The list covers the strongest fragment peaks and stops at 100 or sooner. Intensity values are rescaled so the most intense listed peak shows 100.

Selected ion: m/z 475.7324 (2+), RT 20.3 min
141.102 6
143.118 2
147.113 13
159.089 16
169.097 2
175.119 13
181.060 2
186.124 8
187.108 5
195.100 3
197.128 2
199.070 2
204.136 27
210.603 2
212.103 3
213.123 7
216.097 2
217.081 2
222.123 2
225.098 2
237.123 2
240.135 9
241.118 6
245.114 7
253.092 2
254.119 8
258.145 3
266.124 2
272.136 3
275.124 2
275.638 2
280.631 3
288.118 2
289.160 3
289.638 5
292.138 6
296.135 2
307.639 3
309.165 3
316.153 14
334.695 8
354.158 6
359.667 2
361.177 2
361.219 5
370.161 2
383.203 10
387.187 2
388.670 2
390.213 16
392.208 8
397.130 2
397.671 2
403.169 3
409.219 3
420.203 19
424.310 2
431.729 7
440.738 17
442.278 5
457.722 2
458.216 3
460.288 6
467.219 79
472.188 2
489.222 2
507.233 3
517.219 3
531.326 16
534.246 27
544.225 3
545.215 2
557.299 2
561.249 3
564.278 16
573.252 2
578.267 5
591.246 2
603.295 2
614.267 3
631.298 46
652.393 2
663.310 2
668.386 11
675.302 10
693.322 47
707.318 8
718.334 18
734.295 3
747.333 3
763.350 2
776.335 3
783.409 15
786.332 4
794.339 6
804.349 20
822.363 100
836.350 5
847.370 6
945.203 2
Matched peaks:
- y1 +K, 147.113
- y2 +G, 204.136
- y3 +W, 390.213
- y5 +SS, 564.278
- y6 +E, 693.322
- y7 +E, 822.363
- b2 +KE, 258.145
- b3 +E, 387.187
- b5 +SS, 561.249
- b6 +W, 747.333
- b7 +G, 804.349
- y2-H2O, 186.124
- y2-NH3, 187.108
- y6-H2O, 675.302
- y7-NH3++, 403.169
- b2-H2O, 240.135
- b2-NH3, 241.118
- b3-NH3, 370.161
- b5-NH3, 544.225
- b7-H2O, 786.332
- parent-NH3++, 467.219
- int ES-H2O, 199.070
- int ES, 217.081
- W immonium, 159.089
Top candidate: KEESSWGK, 0.99
Mods: none | Calculated mass: 949.4505 Da | Precursor mass error: -0.3 ppm | Share of listed intensity explained: 48% | Bond coverage: 6 of 7 | Neutral mass: 949.450 Da | Order not fixed by the main ion series: none

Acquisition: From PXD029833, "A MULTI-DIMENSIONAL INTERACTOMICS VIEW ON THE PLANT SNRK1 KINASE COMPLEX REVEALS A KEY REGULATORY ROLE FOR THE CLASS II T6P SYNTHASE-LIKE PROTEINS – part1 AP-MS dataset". Material from Arabidopsis thaliana was analysed. Protein cleavage by trypsin.